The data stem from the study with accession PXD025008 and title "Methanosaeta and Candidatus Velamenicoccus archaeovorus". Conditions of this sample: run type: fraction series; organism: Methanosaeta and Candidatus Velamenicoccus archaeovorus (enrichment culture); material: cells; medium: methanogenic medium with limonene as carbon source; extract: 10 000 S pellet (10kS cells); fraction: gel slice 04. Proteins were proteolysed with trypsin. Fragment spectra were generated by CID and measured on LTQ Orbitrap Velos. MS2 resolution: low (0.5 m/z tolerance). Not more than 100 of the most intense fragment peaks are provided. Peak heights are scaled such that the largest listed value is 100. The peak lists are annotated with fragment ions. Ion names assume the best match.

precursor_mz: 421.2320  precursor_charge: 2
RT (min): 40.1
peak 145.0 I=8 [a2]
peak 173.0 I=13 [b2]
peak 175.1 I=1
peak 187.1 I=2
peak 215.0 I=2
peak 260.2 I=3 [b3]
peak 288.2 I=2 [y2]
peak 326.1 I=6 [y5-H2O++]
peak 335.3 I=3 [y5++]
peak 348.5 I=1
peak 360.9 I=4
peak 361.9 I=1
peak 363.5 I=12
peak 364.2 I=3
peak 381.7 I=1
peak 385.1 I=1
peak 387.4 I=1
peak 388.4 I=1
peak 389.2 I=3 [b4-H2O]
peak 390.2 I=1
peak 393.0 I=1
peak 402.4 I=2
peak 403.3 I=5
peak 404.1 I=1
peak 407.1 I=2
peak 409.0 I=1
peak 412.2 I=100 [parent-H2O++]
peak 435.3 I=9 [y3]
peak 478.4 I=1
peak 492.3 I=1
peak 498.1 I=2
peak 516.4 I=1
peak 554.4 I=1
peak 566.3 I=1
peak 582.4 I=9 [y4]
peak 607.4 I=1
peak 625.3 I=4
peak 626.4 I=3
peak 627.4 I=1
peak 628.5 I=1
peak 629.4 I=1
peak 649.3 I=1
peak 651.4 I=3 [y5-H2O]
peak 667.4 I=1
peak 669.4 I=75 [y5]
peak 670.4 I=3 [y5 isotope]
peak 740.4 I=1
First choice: TASFFIR (confidence 99%)
Modified residues: none | Calculated monoisotopic mass: 840.4494 Da | Share of listed intensity explained: 78% | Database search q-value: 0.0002 | Order not shown by the fragments: T1-A2, I6-R7